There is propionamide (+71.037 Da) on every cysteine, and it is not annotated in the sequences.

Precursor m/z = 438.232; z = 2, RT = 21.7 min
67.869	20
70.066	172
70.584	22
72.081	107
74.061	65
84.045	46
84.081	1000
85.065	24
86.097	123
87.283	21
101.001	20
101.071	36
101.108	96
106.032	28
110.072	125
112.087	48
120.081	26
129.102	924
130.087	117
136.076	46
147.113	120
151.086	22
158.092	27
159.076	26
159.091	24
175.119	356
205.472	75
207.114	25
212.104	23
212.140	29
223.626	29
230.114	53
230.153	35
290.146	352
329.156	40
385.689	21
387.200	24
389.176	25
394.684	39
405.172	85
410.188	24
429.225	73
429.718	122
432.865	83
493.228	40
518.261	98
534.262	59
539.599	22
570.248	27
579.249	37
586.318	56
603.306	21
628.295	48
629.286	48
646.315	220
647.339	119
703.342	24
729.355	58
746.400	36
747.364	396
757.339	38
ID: KTQIDDR
Confidence in the match: tentative
Runners-up: KTQLDDR, tentative
Measured neutral mass: 874.449 Da
Fragment matches under the best match:
T immonium 74.061
Q-NH3 immonium 84.045
K-NH3 immonium 84.081
L/I immonium 86.097
Q immonium 101.071
a1 101.108
R-NH3 immonium 112.087
y1-NH3 158.092
y1 175.119
b2-H2O 212.140
b2 230.153
y2 290.146
y3 405.172
prec-H2O++ 429.225
prec-NH3++ 429.718
y4 518.261
b5 586.318
y5-NH3 629.286
y5 646.315
y6-H2O 729.355
y6 747.364

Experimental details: This sample is of Homo sapiens origin. Sample conditions: material: anti-Flag immunoprecipitate from whole-cell lysate; extract: Flag affinity pull-down, SDS-PAGE gel bands. Enzymatic digestion was performed using trypsin. Peptides were fragmented with HCD and the spectra were recorded on Q Exactive HF.